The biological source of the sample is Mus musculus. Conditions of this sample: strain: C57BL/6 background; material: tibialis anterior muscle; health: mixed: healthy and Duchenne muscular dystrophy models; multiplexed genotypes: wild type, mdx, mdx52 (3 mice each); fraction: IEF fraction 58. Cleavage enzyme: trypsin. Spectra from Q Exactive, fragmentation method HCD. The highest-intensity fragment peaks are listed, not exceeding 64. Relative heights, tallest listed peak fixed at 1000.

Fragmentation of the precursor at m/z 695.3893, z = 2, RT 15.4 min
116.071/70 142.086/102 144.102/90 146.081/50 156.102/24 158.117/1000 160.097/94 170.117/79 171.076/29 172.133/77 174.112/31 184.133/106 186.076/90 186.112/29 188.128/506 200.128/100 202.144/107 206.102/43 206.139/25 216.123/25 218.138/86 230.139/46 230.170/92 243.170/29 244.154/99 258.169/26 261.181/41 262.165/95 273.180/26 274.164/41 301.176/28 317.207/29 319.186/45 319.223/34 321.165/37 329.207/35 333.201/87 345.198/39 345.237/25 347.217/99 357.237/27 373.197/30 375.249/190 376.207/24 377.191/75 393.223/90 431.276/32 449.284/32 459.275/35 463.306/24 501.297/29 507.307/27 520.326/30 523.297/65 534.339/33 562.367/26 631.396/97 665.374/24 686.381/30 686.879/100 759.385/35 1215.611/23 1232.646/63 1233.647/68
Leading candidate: [TMT6plex]-DREEPASK[TMT6plex]
Confidence in the match: probable
Formula: C53[13C]8H102N14[15N]2O20
Calculated mass: 1388.7665 Da
Cleavages seen: 5 of 7
Protein: Lupus La protein homolog (Ssb, P32067)
Position in protein: 397-404
Neutral mass: 1388.764 Da
Residues whose order the peaks leave open: S7-K8
Ions assigned:
* 463.306 = y2
* 534.339 = y3
* 631.396 = y4
* 523.297 = y7++
* 345.198 = b1
* 501.297 = b2
* 759.385 = b4
* 317.207 = a1
* 686.381 = p-H2O++
* 686.879 = p-NH3++
* 230.170 = whole tag